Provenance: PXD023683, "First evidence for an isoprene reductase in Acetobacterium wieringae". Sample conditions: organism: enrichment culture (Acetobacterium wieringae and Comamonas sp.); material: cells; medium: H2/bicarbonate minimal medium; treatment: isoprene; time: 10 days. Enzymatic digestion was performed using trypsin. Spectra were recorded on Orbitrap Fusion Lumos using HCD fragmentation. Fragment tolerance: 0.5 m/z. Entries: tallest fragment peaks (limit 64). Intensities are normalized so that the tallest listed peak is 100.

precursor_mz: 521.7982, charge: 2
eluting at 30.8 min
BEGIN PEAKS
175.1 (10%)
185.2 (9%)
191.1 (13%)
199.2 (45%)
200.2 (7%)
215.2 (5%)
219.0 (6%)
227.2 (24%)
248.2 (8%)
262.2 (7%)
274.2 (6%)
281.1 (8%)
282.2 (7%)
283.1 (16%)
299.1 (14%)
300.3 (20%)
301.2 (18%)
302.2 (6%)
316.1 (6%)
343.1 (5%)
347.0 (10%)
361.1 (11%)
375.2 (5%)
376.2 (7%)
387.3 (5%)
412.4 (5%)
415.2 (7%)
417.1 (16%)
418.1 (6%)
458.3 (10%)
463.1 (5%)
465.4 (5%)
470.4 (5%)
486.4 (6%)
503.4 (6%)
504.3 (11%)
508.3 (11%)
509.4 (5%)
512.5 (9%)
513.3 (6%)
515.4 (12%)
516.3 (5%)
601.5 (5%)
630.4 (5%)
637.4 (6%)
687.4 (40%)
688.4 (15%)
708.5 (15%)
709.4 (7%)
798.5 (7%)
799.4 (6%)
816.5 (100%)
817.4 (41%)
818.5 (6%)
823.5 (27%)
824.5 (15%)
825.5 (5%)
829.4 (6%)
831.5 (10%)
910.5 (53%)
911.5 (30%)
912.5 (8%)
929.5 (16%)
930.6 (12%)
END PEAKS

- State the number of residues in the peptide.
  Its length is 9 residues.

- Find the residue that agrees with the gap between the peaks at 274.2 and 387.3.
  The gap is 113.1, which matches leucine or isoleucine (L/I), residue mass 113.1.

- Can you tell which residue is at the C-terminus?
  The residue is arginine (R).

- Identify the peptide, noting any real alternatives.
  LLEGDQLVR (0.99)

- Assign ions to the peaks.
  175.1 y1; 199.2 a2; 227.2 b2; 274.2 y2; 387.3 y3; 465.4 y8(2+); 515.4 y4; 516.3 y4+i; 630.4 y5; 687.4 y6; 688.4 y6+i; 798.5 y7-H2O; 816.5 y7; 817.4 y7+i; 929.5 y8; 930.6 y8+i

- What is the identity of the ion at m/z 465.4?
  Peak at m/z 465.4, assigned y8(2+): the last 8 residues (LEGDQLVR), charge 2+.

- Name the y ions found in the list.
  y1, y2, y3, y4, y5, y6, y7 and y8.